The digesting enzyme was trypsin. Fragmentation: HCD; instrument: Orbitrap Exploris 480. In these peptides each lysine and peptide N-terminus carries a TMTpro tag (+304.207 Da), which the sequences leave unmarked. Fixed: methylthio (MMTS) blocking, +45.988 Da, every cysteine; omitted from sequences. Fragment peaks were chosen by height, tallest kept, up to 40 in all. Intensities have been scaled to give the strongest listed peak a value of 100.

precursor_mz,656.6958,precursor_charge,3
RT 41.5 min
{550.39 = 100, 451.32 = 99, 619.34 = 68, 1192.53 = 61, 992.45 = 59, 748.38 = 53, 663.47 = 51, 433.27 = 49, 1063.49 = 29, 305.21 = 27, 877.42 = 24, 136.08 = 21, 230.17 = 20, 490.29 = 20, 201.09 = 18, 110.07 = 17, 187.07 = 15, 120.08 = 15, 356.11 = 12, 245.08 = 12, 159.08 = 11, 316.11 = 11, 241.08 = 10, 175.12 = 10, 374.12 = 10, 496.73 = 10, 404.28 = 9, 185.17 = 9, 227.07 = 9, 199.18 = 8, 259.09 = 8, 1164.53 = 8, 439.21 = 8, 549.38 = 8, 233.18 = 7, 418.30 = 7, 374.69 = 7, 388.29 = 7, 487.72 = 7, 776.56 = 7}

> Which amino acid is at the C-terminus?
Residue: lysine (K).

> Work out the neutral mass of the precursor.
From (m/z − 1.00728) × 3 we get 1967.066 Da.

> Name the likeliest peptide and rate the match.
QGEEEDAEIIVK
Estimated confidence: 0.99

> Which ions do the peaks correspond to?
{"550.39": "y2", "451.32": "y1", "619.34": "b3", "1192.53": "b8", "992.45": "b6", "748.38": "b4", "663.47": "y3", "433.27": "b1", "1063.49": "b7", "305.21": "tag ion", "877.42": "b5", "490.29": "b2", "201.09": "int(AE)", "187.07": "int(GE)", "356.11": "int(EED-H2O)", "245.08": "int(ED)", "159.08": "int(GE-CO)", "316.11": "int(GEE)", "241.08": "int(EE-H2O)", "374.12": "int(EED)", "227.07": "int(ED-H2O)", "259.09": "int(EE)", "1164.53": "a8", "776.56": "y4"}

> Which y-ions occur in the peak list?
y1, y2, y3 and y4.